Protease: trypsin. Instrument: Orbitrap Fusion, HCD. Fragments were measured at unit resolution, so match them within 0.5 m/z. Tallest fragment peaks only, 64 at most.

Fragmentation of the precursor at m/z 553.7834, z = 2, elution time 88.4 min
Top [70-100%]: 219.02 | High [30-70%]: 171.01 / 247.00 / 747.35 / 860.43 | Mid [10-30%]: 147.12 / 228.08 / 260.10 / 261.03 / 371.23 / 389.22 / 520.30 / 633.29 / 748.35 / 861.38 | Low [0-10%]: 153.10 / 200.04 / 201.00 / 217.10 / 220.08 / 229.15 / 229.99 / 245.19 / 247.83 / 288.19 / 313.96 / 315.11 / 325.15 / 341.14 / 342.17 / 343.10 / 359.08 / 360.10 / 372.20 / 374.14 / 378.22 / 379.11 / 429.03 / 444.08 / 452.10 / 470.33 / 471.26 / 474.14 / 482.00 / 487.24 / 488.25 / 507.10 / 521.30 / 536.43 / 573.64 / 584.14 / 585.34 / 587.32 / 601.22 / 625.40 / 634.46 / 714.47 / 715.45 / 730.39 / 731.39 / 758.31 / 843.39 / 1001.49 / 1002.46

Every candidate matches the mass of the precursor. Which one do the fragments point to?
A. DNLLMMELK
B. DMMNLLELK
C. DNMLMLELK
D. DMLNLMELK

Candidate D, DMLNLMELK. Totals of matched b and y ions: 8 for A, 6 for B, 7 for C and 13 for D.

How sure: confident
Annotated peaks: 219.02 (a2), 860.43 (y7), 747.35 (y6), 247.00 (b2), 861.38 (y7 isotope), 520.30 (y4), 260.10 (y2), 633.29 (y5), 748.35 (y6 isotope), 389.22 (y3), 147.12 (y1), 371.23 (y3-H2O), 730.39 (y6-NH3), 374.14 (y6++), 360.10 (b3), 521.30 (y4 isotope), 634.46 (y5 isotope), 843.39 (y7-NH3), 474.14 (b4), 587.32 (b5), 731.39 (y6-NH3 isotope)